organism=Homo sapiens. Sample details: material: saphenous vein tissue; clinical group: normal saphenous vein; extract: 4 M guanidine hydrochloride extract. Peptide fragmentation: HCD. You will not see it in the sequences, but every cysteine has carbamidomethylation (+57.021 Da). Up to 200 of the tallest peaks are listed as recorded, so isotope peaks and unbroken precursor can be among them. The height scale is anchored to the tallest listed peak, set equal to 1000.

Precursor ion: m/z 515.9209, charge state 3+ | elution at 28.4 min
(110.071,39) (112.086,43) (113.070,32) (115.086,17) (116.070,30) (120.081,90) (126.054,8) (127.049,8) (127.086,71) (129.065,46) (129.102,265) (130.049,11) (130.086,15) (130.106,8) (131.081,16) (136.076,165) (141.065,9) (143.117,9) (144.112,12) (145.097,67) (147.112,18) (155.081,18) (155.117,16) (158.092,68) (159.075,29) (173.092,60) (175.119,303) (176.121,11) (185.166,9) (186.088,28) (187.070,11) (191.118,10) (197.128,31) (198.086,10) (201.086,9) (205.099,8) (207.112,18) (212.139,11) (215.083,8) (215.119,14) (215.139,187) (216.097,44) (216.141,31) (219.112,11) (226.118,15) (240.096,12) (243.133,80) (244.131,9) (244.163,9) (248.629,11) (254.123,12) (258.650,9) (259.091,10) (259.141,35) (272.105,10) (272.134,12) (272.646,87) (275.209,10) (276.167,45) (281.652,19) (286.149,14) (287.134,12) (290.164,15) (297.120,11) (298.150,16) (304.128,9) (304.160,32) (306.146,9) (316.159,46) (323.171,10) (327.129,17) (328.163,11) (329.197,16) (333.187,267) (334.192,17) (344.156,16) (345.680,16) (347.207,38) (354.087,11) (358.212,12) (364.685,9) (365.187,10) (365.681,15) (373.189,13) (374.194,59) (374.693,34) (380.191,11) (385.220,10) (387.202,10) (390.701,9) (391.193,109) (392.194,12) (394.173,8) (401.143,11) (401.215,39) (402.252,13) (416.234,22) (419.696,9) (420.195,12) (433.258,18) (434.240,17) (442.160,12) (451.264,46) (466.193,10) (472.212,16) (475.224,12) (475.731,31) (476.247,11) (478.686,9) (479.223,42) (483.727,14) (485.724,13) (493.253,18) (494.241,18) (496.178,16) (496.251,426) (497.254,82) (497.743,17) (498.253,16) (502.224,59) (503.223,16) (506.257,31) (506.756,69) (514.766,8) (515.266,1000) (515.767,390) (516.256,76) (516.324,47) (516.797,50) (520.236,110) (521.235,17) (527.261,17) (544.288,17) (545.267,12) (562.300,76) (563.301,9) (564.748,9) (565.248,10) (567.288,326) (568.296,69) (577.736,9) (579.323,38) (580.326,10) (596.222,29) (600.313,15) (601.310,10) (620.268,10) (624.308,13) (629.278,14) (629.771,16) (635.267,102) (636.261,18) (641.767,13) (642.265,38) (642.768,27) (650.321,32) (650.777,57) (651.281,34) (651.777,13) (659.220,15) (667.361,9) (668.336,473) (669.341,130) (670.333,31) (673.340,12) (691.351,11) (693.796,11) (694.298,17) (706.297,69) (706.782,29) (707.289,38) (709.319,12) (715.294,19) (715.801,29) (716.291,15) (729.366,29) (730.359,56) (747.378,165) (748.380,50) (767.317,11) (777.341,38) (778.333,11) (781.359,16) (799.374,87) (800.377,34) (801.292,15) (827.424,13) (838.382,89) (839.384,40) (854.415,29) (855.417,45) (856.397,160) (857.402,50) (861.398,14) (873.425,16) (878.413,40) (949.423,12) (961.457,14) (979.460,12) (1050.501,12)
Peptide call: KFASQQGMTAYGTR (very strong, 99%)
Modified residues: none | Formula: C66H104N20O21S | Monoisotopic mass: 1544.7406 Da | Error: +0.2 ppm | Taxon: Homo sapiens | Residues the ladder does not order: K1-F2, G12-T13
Matched peaks: 175.119 -> y1 +R; 333.187 -> y3 +GT; 496.251 -> y4 +Y; 248.629 -> y4(2+); 567.288 -> y5 +A; 668.336 -> y6 +T; 799.374 -> y7 +M; 856.397 -> y8 +G; 276.167 -> b2 +KF; 347.207 -> b3 +A; 434.240 -> b4 +S; 562.300 -> b5 +Q; 281.652 -> b5(2+); 345.680 -> b6(2+) +Q; 747.378 -> b7 +G; 374.194 -> b7(2+); 878.413 -> b8 +M; 979.460 -> b9 +T; 1050.501 -> b10 +A; 158.092 -> y1-17; 316.159 -> y3-17; 479.223 -> y4-17; 650.321 -> y6-18; 781.359 -> y7-18; 838.382 -> y8-18; 419.696 -> y8-18(2+); 483.727 -> y9-18(2+); 259.141 -> b2-17; 329.197 -> b3-18; 544.288 -> b5-18; 545.267 -> b5-17; 272.646 -> b5-18(2+); 729.366 -> b7-18; 365.187 -> b7-18(2+); 365.681 -> b7-17(2+); 861.398 -> b8-17; 961.457 -> b9-18; 131.081 -> internal-AS-28; 141.065 -> internal-AS-18; 145.097 -> internal-TA-28; 155.081 -> internal-TA-18; 159.075 -> internal-AS; 173.092 -> internal-TA; 186.088 -> internal-QG; 191.118 -> internal-FA-28; 198.086 -> internal-SQ-18; 216.097 -> internal-SQ; 219.112 -> internal-FA; 287.134 -> internal-ASQ; 306.146 -> internal-FAS; 344.156 -> internal-SQQ; 112.086 -> immonium R-17; 120.081 -> immonium F; 136.076 -> immonium Y; 176.121 -> y1 13C; 334.192 -> y3 13C; 374.693 -> b7(2+) 13C; 497.254 -> y4 13C; 498.253 -> y4 13C2; 563.301 -> b5 13C; 568.296 -> y5 13C; 669.341 -> y6 13C; 748.380 -> b7 13C; 800.377 -> y7 13C; 839.384 -> y8-18 13C; 857.402 -> y8 13C